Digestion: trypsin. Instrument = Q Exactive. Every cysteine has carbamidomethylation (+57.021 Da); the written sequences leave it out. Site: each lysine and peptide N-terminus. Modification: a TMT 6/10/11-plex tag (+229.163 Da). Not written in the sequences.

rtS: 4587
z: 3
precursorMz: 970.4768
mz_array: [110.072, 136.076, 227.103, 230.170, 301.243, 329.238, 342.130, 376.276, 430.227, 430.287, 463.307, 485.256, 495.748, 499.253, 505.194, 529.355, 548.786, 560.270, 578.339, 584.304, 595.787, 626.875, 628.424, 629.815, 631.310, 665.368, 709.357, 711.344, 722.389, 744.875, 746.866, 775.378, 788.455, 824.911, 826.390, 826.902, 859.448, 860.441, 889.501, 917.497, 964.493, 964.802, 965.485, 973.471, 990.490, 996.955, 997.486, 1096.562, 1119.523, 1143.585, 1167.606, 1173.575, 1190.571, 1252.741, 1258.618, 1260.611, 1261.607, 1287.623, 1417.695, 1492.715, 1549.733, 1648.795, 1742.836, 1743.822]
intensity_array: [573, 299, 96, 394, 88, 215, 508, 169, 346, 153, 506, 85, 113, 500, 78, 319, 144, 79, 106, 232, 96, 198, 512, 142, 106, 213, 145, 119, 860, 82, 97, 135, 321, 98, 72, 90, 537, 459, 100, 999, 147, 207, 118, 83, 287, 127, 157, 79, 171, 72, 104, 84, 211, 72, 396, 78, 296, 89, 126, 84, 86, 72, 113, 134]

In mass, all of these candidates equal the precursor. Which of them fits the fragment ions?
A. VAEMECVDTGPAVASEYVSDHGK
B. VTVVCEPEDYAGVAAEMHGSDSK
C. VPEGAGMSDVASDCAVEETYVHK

The answer is B.

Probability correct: 0.99
Interpreted peaks:
110.072  imm(H)
136.076  imm(Y)
227.103  internal EP
230.170  whole tag
301.243  a1+
329.238  b1+
342.130  internal PED
376.276  y1+
430.227  y6++
430.287  b2+
463.307  y2+
495.748  y7++
505.194  internal PEDY
529.355  b3+
560.270  y8++
578.339  y3+
595.787  y9++
628.424  b4+
631.310  y10++
665.368  y4+
709.357  y12++
722.389  y5+
744.875  y13++
788.455  b5+
859.448  y6+
889.501  a6+
917.497  b6+
964.802  precursor-NH3+++
973.471  y7-NH3+
990.490  y7+
996.955  y17++
1119.523  y8+
1143.585  b8+
1190.571  y9+
1258.618  b9+
1261.607  y10+
1417.695  y12+
1492.715  b11+
1549.733  b12+